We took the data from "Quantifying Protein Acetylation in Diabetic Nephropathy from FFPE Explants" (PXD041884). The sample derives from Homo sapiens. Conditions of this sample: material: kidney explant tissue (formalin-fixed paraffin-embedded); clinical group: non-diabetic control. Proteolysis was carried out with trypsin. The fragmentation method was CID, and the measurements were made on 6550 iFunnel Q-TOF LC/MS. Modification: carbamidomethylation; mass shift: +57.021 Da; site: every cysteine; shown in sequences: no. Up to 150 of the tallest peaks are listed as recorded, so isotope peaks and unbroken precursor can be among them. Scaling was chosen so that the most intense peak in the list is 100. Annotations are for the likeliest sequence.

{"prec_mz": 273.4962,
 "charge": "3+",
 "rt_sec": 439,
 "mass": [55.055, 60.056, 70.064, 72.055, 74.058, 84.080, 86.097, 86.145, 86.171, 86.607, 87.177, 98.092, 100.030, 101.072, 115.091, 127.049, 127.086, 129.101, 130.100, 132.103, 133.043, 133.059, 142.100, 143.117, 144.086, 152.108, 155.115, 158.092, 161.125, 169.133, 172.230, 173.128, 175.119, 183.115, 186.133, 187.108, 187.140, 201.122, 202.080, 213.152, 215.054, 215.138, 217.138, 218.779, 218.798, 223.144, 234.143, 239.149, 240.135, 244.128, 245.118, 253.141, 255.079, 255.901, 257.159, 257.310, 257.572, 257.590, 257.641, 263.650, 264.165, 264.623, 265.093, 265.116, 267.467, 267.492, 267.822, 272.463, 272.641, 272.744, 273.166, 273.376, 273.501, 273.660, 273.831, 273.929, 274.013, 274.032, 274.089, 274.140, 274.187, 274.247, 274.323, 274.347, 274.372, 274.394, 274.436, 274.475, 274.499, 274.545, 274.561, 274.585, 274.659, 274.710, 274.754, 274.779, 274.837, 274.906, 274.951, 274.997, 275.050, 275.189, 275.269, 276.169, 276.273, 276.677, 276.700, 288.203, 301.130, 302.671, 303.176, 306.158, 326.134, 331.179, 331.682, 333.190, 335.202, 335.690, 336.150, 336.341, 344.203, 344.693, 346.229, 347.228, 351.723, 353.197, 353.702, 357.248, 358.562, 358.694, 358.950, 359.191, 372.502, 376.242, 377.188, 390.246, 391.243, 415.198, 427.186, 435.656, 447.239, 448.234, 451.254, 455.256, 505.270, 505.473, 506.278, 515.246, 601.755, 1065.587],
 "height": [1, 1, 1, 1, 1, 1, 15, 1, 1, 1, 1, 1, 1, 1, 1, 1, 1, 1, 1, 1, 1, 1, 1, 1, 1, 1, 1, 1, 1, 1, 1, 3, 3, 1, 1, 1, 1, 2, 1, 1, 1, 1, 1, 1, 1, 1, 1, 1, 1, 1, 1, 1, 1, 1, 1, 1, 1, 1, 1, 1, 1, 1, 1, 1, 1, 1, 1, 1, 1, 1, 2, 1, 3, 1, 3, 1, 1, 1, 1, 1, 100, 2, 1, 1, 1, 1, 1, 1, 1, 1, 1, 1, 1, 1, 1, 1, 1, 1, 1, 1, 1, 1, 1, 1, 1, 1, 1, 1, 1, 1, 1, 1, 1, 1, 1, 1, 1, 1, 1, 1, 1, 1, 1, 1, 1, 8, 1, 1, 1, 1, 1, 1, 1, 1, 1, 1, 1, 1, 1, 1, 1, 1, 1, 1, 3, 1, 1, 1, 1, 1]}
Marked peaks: 175.12 y1, 390.25 y3, 505.27 y4, 253.14 y4^2, 302.67 y5^2, 353.20 y6^2, 215.14 b2, 158.09 y1-17, 267.49 parent-18^3, 267.82 parent-17^3, 173.13 internal-TV-28, 183.12 internal-TV-18, 201.12 internal-TV, 244.13 internal-DK, 84.08 imm(K-17), 86.10 imm(L/I), 353.70 y6^2 isotope, 506.28 y4 isotope
Top candidate: LTVDKSR, 0.98
Modified residues: none; Molecular formula: C34H63N11O12; Calculated monoisotopic mass: 817.4658 Da; Precursor error: +1.2 ppm; Matched intensity: 22%; Bond coverage: 5 of 6; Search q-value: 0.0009; Precursor neutral mass: 817.467 Da; Residues whose order the peaks leave open: K5-S6